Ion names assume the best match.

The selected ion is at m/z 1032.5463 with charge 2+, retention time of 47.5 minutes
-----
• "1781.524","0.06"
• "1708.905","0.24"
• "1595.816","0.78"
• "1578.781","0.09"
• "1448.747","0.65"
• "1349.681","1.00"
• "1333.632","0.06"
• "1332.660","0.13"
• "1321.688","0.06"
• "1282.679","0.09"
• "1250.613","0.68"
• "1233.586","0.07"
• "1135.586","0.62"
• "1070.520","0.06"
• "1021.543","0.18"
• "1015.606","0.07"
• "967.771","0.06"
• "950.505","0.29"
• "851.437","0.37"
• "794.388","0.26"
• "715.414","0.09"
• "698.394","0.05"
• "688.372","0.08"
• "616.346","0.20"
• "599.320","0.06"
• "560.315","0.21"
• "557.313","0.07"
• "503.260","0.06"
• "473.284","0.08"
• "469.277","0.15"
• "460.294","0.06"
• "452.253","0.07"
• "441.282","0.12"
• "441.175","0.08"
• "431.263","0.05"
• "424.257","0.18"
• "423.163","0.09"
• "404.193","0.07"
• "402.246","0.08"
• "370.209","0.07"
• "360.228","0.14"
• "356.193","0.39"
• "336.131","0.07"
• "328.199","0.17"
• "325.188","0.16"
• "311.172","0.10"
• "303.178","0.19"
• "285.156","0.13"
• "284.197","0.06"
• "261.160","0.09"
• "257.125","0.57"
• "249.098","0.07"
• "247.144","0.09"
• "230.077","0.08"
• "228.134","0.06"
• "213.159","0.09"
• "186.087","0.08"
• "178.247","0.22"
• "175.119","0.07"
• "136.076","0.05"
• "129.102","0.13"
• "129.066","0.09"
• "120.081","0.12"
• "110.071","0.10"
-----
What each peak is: {"y(2) +RQ": 303.178, "y(3) +V": 402.246, "y(4) +A": 473.284, "y(5) +S": 560.315, "y(6) +Q": 688.372, "y(7) +Y": 851.437, "y(8) +V": 950.505, "y(9) +A": 1021.543, "y(10) +N": 1135.586, "y(11) +D": 1250.613, "y(12) +V": 1349.681, "y(13) +V": 1448.747, "y(14) +F": 1595.816, "y(15) +L": 1708.905, "b(2) +AG": 129.066, "b(3) +Q": 257.125, "b(4) +V": 356.193, "b(5) +L": 469.277, "b(6) +F": 616.346, "b(7) +V": 715.414, "y(11)-17": 1233.586, "y(12)-17": 1332.660, "y(14)-17": 1578.781, "b(5)-17": 452.253, "b(6)-17": 599.320, "b(7)-17": 698.394, "a(4)": 328.199, "a(5)": 441.282, "internal GQ": 186.087, "internal VL": 213.159, "internal QV": 228.134, "internal DN": 230.077, "internal FV": 247.144, "internal LF": 261.160, "internal GQV": 285.156, "internal VLF": 360.228, "imm(F)": 120.081, "imm(Y)": 136.076}
First choice: AGQVLFVVDNAVYQSAVRQ
Assignment confidence: almost certain, 99%
Modifications: none; Monoisotopic mass: 2063.0800 Da; Error: -0.9 ppm; Intensity explained: 78%; Bonds covered: 16 of 18; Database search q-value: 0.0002; Residues the ladder does not order: A1-G2, R18-Q19

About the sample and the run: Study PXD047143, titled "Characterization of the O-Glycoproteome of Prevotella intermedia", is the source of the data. This sample is of Prevotella intermedia ATCC 25611 = DSM 20706 origin. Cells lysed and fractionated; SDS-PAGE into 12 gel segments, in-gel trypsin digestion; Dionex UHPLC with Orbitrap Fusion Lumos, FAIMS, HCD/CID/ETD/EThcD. Sample details: strain: ATCC 25611. The enzyme used for digestion was trypsin. Instrument: Orbitrap Fusion Lumos.